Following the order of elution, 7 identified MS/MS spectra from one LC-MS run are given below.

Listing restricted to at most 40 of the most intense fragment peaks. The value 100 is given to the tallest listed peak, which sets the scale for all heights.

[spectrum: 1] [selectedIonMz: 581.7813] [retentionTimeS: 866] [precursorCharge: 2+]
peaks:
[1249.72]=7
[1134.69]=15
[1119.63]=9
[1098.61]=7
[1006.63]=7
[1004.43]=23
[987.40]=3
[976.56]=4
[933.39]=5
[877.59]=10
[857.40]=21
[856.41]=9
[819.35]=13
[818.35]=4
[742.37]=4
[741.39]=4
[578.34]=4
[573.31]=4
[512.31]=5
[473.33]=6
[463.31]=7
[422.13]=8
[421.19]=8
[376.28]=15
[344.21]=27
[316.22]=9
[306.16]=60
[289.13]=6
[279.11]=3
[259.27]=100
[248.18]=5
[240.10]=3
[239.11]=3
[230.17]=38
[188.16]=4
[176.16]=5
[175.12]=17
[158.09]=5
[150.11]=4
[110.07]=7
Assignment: (tmt)-NPANDDMR via the M+1 peak
Estimated probability: 0.99
Species: Bacillus subtilis
Annotation: 158.09 is y1-NH3; 175.12 is y1; 230.17 is cleaved tag; 289.13 is y2-NH3; 306.16 is y2; 316.22 is a1; 344.21 is b1; 421.19 is y3; 512.31 is b3; 818.35 is y7; 819.35 is y7 13C; 856.41 is b6; 857.40 is b6 13C

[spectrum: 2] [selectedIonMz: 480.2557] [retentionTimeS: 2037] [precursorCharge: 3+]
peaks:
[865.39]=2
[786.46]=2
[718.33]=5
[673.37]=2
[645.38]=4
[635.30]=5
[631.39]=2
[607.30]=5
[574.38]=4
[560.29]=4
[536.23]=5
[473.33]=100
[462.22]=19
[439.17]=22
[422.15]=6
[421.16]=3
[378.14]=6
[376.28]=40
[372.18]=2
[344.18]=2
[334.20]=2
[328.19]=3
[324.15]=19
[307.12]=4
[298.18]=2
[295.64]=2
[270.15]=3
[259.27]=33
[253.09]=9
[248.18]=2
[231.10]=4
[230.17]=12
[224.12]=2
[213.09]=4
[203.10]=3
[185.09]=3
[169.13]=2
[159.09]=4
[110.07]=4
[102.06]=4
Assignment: WHDPVTETPK(tmt)
Estimated probability: 0.99
Species: Bacillus subtilis
Annotation: 102.06 is imm. E; 110.07 is imm. H; 159.09 is imm. W; 185.09 is DP-CO internal; 203.10 is TE-CO internal; 213.09 is DP internal; 230.17 is cleaved tag; 231.10 is TE internal; 253.09 is HD internal; 298.18 is PVT internal; 324.15 is b2; 334.20 is y7 3+; 376.28 is y1; 421.16 is b3-H2O; 439.17 is b3; 473.33 is y2; 536.23 is b4; 574.38 is y3; 607.30 is a5; 635.30 is b5; 718.33 is b6-H2O; 786.46 is y5-H2O; 865.39 is b7

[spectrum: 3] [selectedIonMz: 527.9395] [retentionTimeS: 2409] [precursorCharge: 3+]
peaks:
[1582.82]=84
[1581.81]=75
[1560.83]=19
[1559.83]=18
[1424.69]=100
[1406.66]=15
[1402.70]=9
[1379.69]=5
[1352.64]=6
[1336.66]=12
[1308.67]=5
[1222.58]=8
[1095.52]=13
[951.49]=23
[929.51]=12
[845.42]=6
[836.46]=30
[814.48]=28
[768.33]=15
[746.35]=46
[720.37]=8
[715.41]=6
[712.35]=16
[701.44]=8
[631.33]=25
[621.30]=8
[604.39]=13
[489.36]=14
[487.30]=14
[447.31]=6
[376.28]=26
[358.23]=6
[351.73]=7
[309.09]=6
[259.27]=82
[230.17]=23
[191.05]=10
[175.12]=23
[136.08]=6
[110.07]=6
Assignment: (tmt)-GATGDDVVELQAR and a sodium ion in place of a proton (+21.982 Da), position not fixed by the fragments
Estimated probability: 0.90
Species: Bacillus subtilis
Annotation: 175.12 is y1; 230.17 is cleaved tag; 358.23 is b2; 487.30 is y4; 621.30 is y5-NH3; 631.33 is b5; 720.37 is y6-NH3; 746.35 is b6; 836.46 is y7; 845.42 is b7; 951.49 is y8; 1095.52 is b9; 1308.67 is a11; 1336.66 is b11; 1581.81 is parent; 1582.82 is parent 13C

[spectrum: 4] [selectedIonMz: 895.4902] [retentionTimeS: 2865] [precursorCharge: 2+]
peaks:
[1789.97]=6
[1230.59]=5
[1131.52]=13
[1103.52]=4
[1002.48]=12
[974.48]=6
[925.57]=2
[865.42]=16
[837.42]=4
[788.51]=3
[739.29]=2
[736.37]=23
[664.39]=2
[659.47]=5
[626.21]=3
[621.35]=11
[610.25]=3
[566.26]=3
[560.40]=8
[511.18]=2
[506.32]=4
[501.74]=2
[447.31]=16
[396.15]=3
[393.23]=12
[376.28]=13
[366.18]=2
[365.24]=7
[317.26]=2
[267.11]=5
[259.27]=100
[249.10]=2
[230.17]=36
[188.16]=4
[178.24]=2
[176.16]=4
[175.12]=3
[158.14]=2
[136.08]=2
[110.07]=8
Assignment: (tmt)-YLDDEHEVIAK(tmt)
Estimated probability: 0.99
Species: Bacillus subtilis
Annotation: 110.07 is imm. H; 136.08 is imm. Y; 230.17 is cleaved tag; 249.10 is EH-H2O internal; 267.11 is EH internal; 365.24 is a1; 366.18 is HEV internal; 376.28 is y1; 393.23 is b1; 396.15 is EHE internal; 447.31 is y2; 501.74 is b6 2+; 506.32 is b2; 511.18 is DEHE internal; 560.40 is y3; 566.26 is b7 2+; 621.35 is b3; 659.47 is y4; 736.37 is b4; 788.51 is y5; 837.42 is a5; 865.42 is b5; 925.57 is y6; 974.48 is a6; 1002.48 is b6; 1103.52 is a7; 1131.52 is b7; 1230.59 is b8; 1789.97 is parent

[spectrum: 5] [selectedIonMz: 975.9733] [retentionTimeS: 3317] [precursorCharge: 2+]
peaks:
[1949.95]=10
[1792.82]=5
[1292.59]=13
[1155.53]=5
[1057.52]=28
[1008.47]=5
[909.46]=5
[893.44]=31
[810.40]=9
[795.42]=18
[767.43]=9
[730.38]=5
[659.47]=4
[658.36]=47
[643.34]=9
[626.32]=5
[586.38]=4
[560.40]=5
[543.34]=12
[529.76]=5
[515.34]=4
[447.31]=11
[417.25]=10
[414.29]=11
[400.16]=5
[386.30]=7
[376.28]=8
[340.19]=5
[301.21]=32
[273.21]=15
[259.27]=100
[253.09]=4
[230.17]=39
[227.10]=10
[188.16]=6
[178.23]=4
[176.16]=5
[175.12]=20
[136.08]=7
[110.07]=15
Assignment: (tmt)-AIEDHFDYSPELER via the M+1 peak
Estimated probability: 0.99
Species: Bacillus subtilis
Annotation: 110.07 is imm. H; 136.08 is imm. Y; 175.12 is y1; 227.10 is PE internal; 230.17 is cleaved tag; 253.09 is DH internal; 273.21 is a1; 301.21 is b1; 340.19 is PEL internal; 386.30 is a2; 400.16 is DHF internal; 414.29 is b2; 417.25 is y3; 515.34 is a3; 543.34 is b3; 626.32 is y5-NH3; 643.34 is y5; 658.36 is b4; 730.38 is y6; 767.43 is a5; 795.42 is b5; 893.44 is y7; 1008.47 is y8; 1057.52 is b7; 1155.53 is y9; 1292.59 is y10; 1949.95 is parent

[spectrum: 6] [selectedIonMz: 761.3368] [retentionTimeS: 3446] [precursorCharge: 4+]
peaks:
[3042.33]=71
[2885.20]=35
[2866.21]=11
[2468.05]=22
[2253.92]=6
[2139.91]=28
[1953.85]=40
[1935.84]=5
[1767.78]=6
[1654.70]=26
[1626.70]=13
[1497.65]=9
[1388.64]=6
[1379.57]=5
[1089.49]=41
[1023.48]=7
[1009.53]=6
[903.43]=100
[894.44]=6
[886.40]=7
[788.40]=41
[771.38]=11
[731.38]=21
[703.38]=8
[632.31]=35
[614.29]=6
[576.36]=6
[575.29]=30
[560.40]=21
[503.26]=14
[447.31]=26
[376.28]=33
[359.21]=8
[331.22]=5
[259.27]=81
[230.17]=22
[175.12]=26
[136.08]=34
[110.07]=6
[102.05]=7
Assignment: (tmt)-ETDGVYEEYSTELADADDREAQER with a sodium ion in place of a proton (+21.982 Da) (unlocalised)
Estimated probability: 0.85
Species: Bacillus subtilis
Annotation: 102.05 is imm. E; 136.08 is imm. Y; 175.12 is y1; 230.17 is cleaved tag; 331.22 is a1; 359.21 is b1; 503.26 is y4; 575.29 is b3; 632.31 is b4; 703.38 is a5; 731.38 is b5; 771.38 is y6-NH3; 788.40 is y6; 886.40 is y7-NH3; 894.44 is b6; 903.43 is y7; 1023.48 is b7; 1089.49 is y9; 1388.64 is y12; 1626.70 is a12; 1654.70 is b12; 1767.78 is b13; 1935.84 is b15-H2O; 1953.85 is b15; 2139.91 is b17; 2468.05 is y21; 3042.33 is parent

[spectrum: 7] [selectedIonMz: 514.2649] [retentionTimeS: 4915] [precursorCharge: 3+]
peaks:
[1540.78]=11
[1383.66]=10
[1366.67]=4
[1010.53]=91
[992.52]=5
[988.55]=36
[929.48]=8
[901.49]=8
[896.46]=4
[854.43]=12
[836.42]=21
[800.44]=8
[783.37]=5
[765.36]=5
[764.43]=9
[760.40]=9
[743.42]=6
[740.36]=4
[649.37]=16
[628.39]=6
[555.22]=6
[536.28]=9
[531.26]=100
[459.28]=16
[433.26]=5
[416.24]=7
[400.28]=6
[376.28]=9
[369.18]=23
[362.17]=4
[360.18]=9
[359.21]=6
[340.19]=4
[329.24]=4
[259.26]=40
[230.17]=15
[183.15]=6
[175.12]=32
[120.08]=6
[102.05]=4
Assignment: (tmt)-EGDPLEIFVDR + a sodium ion in place of a proton (+21.982 Da) (site open)
Estimated probability: 0.90
Species: Bacillus subtilis
Annotation: 102.05 is imm. E; 120.08 is imm. F; 175.12 is y1; 230.17 is cleaved tag; 359.21 is b1; 362.17 is PLE(na) internal; 416.24 is b2; 531.26 is b3; 536.28 is y4; 649.37 is y5; 783.37 is y6-NH3; 896.46 is y7-NH3; 992.52 is y8-H2O; 1010.53 is y8; 1366.67 is b10; 1540.78 is parent

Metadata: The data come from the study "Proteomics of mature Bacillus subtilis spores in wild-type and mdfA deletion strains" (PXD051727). Taxonomy: Bacillus subtilis PY79. Spores lysed in 8 M urea, reduced with TCEP, alkylated with chloroacetamide, digested with LysC and trypsin, C18 desalted, TMT10plex labelled, high-pH reversed-phase fractionated into 8 fractions; nano-UPLC C18 with Orbitrap Fusion Lumos HCD data-dependent acquisition. The sample: strain: PY79; material: mature spores; extract: high pH reversed-phase peptide fraction; fraction: 1. Proteolysis was carried out with trypsin.